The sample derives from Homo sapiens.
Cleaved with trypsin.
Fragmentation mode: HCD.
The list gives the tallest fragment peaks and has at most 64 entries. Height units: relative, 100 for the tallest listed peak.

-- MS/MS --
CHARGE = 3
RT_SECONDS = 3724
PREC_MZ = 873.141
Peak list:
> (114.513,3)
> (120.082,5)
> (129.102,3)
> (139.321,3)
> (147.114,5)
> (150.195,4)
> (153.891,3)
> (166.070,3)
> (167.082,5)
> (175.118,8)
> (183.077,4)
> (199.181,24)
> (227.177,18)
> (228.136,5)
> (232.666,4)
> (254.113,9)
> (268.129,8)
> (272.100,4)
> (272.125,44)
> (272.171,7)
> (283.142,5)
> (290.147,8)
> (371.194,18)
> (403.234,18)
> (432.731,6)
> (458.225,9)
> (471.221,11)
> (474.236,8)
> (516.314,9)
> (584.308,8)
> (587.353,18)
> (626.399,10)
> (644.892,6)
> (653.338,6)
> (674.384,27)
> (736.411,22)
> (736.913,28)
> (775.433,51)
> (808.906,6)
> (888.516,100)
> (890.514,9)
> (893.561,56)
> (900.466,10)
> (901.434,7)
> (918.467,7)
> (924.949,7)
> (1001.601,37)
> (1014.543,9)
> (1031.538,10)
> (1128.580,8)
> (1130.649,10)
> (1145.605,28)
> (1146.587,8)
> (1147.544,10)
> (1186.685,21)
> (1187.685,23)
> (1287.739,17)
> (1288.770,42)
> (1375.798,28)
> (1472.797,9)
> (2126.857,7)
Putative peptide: IIGGNSQFTINPSTGQIITSALLDR with an M+1 precursor
Confidence in the match: highly likely, 90%
Elemental formula: C114H190N32O38 | Monoisotopic mass: 2615.3919 Da | From protein: Protocadherin Fat 4 (FAT4, Q6V0I7) | Location: 2401-2425 | Species: Homo sapiens | Measured neutral mass: 2616.401 Da (M+1 peak) | Order not fixed by the main ion series: G3-T9, I10-N11, P12-S13, G15-Q16
Matched peaks: F immonium = 120.08 | y(1) = 175.12 | a(2) = 199.18 | b(2) = 227.18 | int(IN) = 228.14 | y(2) = 290.15 | y(3) = 403.23 | int(PSTGQ) = 471.22 | y(4) = 516.31 | int(PSTGQI) = 584.31 | y(5) = 587.35 | y(6) = 674.38 | y(14)++ = 736.41 | y(14)++ 13C = 736.91 | y(7) = 775.43 | y(8) = 888.52 | b(9)-H2O = 900.47 | b(9)-NH3 = 901.43 | b(9) = 918.47 | y(9) = 1001.60 | b(10)-NH3 = 1014.54 | b(11)-NH3 = 1128.58 | b(11) = 1145.61 | y(11) = 1186.69 | y(11) 13C = 1187.69 | y(12) = 1287.74